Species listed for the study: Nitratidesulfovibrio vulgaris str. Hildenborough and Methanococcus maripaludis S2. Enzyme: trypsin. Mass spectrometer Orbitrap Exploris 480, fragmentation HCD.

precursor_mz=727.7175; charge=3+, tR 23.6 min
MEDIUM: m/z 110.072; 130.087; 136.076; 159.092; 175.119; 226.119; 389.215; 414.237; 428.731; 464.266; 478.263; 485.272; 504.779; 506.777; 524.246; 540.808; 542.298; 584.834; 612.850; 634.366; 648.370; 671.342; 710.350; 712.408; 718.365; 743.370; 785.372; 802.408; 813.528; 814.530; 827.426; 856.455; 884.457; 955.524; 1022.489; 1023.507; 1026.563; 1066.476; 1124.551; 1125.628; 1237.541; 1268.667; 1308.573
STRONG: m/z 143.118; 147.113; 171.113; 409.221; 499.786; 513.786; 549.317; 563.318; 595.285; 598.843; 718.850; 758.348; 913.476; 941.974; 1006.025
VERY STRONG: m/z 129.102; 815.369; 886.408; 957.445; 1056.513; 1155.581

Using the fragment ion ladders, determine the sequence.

From precursor m/z 727.7175 and charge 3+, the neutral mass comes to 2180.131 Da.

Take water plus a proton (19.018) as the start and read the y series from the C-terminus:
y1 175.119: +156.101 = R
y3 409.221: +234.102 = maybe A + Y, or F + S, or H + P; order not shown
y4 524.246: +115.025 = D
y5 595.285: +71.039 = A
y6 758.348: +163.063 = Y
y7 815.369: +57.021 = G
y8 886.408: +71.039 = A
y9 957.445: +71.037 = A
y10 1056.513: +99.068 = V
y11 1155.581: +99.068 = V
y12 1268.667: +113.086 = L/I
What remains between the final y ion and the whole peptide (MH+)? 912.47 = a stretch of undetermined residues

Start at 1.007 (a proton) and follow the b series from the N-terminus:
b2 171.113: +170.106 = maybe A + V, or G + L/I; order not shown
b4 414.237: +243.124 = maybe D + K, or R + S; order not shown
b5 485.272: +71.035 = A
b6 542.298: +57.026 = G
b7 671.342: +129.044 = E
b9 913.476: +242.134 = maybe E + L/I, or K + N; order not shown
b10 1026.563: +113.087 = L/I
b11 1125.628: +99.065 = V

Result: (170.106 Da)(243.124 Da)AGE(242.134 Da)LVVAAGYAD(234.102 Da)R, incomplete where a mass is shown. Mass does not tell L from I, so L stands for either.

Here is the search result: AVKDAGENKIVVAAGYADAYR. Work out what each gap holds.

170.106: AV, 170.106 by calculation
243.124: KD, 243.122 by calculation
242.134: NK, 242.138 by calculation
234.102: AY, 234.100 by calculation
Total: 2180.123 Da calculated, 2180.131 Da from the precursor.

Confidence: 0.99
Marked peaks: 136.076 Imm-Y, 143.118 a2, 171.113 b2, 175.119 y1, 409.221 y3, 414.237 b4, 485.272 b5, 504.779 b10-H2O^2, 513.786 b10^2, 524.246 y4, 542.298 b6, 563.318 b11^2, 595.285 y5, 612.850 b12^2, 648.370 b13^2, 671.342 b7, 758.348 y6, 815.369 y7, 884.457 y17^2, 886.408 y8, 913.476 b9, 941.974 y18^2, 957.445 y9, 1006.025 y19^2, 1026.563 b10, 1056.513 y10, 1125.628 b11, 1155.581 y11, 1268.667 y12
Probably mixed in: SGWTYRWEGGGAK, charge 2, m/z 727.85; its peaks: 147.113 y1, 389.215 y5, 1023.507 y9, 1066.476 b8, 1124.551 y10, 1237.541 b11, 1308.573 b12